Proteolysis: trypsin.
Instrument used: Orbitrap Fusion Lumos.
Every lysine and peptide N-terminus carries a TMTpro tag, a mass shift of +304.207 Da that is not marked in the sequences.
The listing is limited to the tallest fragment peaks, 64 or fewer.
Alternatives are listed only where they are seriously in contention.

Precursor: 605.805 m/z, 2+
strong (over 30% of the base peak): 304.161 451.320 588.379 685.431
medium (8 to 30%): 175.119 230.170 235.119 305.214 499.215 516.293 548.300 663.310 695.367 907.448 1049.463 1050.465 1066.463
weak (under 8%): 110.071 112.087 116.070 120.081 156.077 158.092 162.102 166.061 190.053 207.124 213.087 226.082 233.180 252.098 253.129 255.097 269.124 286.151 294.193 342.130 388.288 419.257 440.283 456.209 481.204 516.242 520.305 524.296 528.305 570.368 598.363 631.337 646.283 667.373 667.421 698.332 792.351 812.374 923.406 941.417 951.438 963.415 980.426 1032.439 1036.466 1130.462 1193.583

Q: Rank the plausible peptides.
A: NEFPDER (0.99)

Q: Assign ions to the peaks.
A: immonium R-NH3 at 112.087; immonium F at 120.081; y1-NH3 at 158.092; y1 at 175.119; y2-H2O at 286.151; y2 at 304.161; whole tag at 305.214; internal PDE at 342.130; b1 at 419.257; y4-NH3 at 499.215; y4 at 516.242; a2 at 520.305; b2 at 548.300; y5-NH3 at 646.283; y5 at 663.310; a3 at 667.373; b3 at 695.367; y6 at 792.351; b5 at 907.448